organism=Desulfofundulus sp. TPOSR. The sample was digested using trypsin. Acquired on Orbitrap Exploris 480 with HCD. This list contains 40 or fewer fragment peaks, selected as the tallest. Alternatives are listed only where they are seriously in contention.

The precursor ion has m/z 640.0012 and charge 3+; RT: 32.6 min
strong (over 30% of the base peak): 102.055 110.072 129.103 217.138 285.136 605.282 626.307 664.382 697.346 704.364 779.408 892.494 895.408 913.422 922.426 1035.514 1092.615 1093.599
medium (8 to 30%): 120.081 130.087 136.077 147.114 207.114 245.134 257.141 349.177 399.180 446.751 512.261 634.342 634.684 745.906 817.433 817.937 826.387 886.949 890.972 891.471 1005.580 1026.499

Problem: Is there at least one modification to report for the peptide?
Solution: No, nothing to report.

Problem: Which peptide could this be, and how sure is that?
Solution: HFNLNAESILDDRFVK
Confidence in the match: confident

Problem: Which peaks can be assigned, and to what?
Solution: 892.494 -> y7, 110.072 -> imm H, 779.408 -> y6, 697.346 -> b6, 1092.615 -> y9, 285.136 -> b2, 626.307 -> b5, 664.382 -> y5, 895.408 -> b8-18, 913.422 -> b8, 129.103 -> y1-18, 102.055 -> imm E, 891.471 -> y15^2 M+1, 349.177 -> b6^2, 147.114 -> y1, 826.387 -> b7, 1005.580 -> y8, 120.081 -> imm F, 817.937 -> y14^2 M+1, 817.433 -> y14^2, 257.141 -> a2, 512.261 -> b4, 130.087 -> y1-17, 399.180 -> b3, 446.751 -> y7^2, 1026.499 -> b9, 890.972 -> y15^2

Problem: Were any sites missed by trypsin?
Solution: Missed sites: 1, after R13.

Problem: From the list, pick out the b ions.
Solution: b2, b3, b4, b5, b6, b7, b8 and b9.

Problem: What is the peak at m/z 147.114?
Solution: m/z 147.114 is y1: the last residue (K), charge 1+.